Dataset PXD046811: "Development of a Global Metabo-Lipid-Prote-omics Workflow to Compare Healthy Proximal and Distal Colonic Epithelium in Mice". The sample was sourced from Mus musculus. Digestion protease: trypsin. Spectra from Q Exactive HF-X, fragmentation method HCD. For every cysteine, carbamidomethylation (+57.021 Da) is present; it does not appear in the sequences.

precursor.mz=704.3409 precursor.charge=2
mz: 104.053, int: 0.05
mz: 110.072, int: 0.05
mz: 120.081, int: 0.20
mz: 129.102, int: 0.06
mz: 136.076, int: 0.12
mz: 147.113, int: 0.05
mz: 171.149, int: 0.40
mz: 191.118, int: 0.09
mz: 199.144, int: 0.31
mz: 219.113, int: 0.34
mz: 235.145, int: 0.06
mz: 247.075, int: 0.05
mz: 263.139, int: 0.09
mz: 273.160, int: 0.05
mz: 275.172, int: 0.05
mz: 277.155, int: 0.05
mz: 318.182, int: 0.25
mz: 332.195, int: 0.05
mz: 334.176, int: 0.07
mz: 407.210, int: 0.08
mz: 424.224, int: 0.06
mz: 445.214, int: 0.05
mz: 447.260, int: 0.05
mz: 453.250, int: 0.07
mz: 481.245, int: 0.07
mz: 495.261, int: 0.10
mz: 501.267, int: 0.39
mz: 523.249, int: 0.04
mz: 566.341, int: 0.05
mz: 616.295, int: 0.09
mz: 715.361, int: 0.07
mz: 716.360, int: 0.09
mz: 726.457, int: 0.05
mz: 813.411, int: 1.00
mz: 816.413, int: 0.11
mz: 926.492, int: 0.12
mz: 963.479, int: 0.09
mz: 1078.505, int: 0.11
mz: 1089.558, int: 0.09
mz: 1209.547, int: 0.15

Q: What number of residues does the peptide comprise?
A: 12 residues in total.

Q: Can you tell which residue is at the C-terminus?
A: K = lysine.

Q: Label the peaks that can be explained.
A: a2+ = 171.15, y4+ = 501.27, b2+ = 199.14, Imm-F = 120.08, y10+ = 1209.55, y7+ = 816.41, y9+ = 1078.51, y8+ = 963.48, y5+ = 616.30, y6+ = 715.36, y1-H2O+ = 129.10, Imm-M = 104.05, b4+ = 445.21, y2+ = 275.17, y1+ = 147.11

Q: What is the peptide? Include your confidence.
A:
- VVMDFTVDPEQK	90%
Likely also present: FAVYLPPQAESGK (2+), giving b2+ = 219.11, b3+ = 318.18, b4+ = 481.25, y7+ = 716.36, y8+ = 813.41, y9+ = 926.49, y10+ = 1089.56